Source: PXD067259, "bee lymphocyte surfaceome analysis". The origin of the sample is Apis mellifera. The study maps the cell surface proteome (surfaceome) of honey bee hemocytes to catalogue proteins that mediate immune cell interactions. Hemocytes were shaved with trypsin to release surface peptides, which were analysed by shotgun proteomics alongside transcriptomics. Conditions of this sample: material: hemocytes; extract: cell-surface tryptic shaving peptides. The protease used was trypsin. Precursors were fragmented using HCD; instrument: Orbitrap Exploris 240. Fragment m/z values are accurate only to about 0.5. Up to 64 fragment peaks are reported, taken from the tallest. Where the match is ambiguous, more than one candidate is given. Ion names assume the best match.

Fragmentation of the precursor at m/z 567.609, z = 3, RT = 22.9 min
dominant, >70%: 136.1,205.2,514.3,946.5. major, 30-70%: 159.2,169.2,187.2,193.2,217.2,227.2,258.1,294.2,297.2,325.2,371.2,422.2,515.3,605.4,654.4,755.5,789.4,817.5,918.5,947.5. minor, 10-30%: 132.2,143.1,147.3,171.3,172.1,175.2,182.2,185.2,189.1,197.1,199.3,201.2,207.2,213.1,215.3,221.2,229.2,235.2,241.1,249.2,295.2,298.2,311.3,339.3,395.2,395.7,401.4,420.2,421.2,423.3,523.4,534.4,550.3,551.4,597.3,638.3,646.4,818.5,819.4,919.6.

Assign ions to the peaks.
{"205.2": "y2", "755.5": "y7", "215.3": "b2", "371.2": "b3", "597.3": "b5", "654.4": "b6", "817.5": "b7", "946.5": "b8", "197.1": "b2-H2O", "187.2": "a2", "136.1": "imm(Y)", "818.5": "b7 isotope", "947.5": "b8 isotope"}

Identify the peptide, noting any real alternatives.
VDRPEGYEPPVQESV (99%)